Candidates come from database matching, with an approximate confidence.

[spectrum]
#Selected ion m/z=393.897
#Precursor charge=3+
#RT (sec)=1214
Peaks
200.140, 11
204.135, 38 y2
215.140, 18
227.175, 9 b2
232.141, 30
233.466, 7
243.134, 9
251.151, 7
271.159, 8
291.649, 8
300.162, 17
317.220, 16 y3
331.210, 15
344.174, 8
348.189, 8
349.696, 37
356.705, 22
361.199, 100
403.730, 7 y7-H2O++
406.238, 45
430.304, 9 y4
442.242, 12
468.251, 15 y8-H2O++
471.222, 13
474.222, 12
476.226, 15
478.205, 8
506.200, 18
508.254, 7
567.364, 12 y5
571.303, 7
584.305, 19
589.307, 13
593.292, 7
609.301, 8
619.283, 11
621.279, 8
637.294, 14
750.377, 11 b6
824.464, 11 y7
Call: LLEEQHLIGK
Confidence in the match: 99%
Formula: C53H90N14O16; Theoretical neutral mass: 1178.6659 Da; Bond coverage: 6 of 9; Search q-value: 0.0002; Species: Galleria mellonella; Neutral mass: 1178.669 Da

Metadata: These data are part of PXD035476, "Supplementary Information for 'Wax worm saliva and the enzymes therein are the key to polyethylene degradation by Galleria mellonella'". The sample under study is from Galleria mellonella. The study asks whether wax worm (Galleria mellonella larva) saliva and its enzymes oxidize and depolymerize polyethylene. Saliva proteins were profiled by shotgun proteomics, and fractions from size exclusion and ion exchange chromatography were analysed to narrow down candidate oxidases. Sample details: material: saliva; time: larva; medium: beeswax. The digest was prepared with trypsin. MS used: Q Exactive HF.